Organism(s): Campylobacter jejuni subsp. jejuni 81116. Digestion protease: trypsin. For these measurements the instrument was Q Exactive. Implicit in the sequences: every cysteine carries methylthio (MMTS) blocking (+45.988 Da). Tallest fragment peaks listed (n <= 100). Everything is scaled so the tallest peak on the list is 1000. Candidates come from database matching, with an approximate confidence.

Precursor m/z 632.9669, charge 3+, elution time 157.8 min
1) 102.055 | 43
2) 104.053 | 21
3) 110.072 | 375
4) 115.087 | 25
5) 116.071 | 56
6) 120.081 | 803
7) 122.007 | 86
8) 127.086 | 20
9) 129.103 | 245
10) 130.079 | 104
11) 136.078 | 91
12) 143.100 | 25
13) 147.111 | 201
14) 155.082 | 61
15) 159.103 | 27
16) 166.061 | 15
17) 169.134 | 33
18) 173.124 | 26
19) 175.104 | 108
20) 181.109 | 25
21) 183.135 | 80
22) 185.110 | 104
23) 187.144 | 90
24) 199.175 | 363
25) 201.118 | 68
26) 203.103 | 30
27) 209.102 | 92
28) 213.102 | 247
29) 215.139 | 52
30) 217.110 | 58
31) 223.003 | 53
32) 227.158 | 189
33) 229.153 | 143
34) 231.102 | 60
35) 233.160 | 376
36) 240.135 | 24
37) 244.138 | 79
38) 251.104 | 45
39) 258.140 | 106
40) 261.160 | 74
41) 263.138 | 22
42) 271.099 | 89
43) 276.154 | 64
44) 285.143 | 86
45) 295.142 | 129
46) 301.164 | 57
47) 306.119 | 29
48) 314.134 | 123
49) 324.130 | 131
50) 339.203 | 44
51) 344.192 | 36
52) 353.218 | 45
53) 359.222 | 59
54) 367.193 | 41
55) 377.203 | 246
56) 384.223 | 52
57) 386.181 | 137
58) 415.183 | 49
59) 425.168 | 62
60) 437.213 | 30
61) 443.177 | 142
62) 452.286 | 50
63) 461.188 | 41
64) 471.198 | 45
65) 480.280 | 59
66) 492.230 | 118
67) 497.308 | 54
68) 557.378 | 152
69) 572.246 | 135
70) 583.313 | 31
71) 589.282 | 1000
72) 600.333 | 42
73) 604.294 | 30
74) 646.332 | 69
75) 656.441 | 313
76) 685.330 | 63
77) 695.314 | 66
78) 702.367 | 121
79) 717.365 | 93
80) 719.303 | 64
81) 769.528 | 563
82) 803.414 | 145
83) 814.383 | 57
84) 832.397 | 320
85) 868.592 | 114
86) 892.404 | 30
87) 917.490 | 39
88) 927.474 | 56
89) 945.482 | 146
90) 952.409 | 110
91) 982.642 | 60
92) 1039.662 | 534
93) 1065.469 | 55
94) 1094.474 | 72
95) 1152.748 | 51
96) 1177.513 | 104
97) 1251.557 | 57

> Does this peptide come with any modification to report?
No, there is none to report.

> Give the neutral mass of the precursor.
Result 1895.879 Da; calc: (m/z − 1.00728) × 3.

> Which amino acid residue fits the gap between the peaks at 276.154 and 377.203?
Between the peaks lies a gap of 101.049, matching threonine (T), for which the residue mass is 101.048.

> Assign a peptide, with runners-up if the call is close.
1. LFTFHADICTLPDTEK [firm]

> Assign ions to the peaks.
- imm E, 102.06
- imm H, 110.07
- imm F, 120.08
- y(1)-18, 129.10
- y(1), 147.11
- int. HA-28, 181.11
- int. TL-28, 187.14
- int. HA, 209.10
- int. TL, 215.14
- b(2), 261.16
- y(2), 276.15
- y(5)^2+, 295.14
- int. PDT, 314.13
- int. HAD, 324.13
- b(3)-18, 344.19
- y(3), 377.20
- int. TFH, 386.18
- int. HADI, 437.21
- int. PDTE, 443.18
- int. CTLP, 461.19
- int. FHAD, 471.20
- y(4), 492.23
- y(5), 589.28
- b(5), 646.33
- y(6), 702.37
- b(6), 717.37
- y(7), 803.41
- b(7)-18, 814.38
- b(7), 832.40
- y(15)^2+, 892.40
- a(8), 917.49
- b(8)-18, 927.47
- b(8), 945.48
- y(8), 952.41
- b(9), 1094.47
- b(10)-18, 1177.51
- y(11), 1251.56

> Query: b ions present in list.
b2, b5, b6, b7, b8 and b9.

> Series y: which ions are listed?
y1, y2, y3, y4, y5, y6, y7, y8, y11 and y15.

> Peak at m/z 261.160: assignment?
The ion at m/z 261.160 is b(2), corresponding to the first 2 residues (LF), charge 1+.

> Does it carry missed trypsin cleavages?
Count: 0.